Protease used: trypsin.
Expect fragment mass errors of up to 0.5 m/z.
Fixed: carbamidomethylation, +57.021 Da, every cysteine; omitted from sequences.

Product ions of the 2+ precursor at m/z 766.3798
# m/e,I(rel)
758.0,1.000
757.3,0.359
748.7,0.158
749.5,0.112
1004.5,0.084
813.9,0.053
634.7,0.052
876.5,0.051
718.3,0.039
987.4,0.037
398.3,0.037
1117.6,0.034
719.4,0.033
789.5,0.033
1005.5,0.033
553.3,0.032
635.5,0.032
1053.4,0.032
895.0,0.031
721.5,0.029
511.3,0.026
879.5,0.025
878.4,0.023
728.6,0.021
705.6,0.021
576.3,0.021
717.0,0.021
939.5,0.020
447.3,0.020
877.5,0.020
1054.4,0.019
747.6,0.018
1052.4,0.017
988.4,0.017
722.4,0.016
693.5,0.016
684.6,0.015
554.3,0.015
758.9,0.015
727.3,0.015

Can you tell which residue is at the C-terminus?
Lysine, symbol K.

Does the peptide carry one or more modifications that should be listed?
The answer is no.

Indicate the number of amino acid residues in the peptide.
13 residues in total.

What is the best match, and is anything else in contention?
QNTAIQSNVEYHK
P(correct): 99%
Close rivals: n/a

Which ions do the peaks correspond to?
398.3: b4-NH3; 447.3: y3; 511.3: b5-NH3; 576.3: y4; 757.3: parent-H2O^2+; 789.5: y6; 876.5: y7; 877.5: y7 M+1; 987.4: y8-NH3; 988.4: y8-NH3 M+1; 1004.5: y8; 1005.5: y8 M+1; 1117.6: y9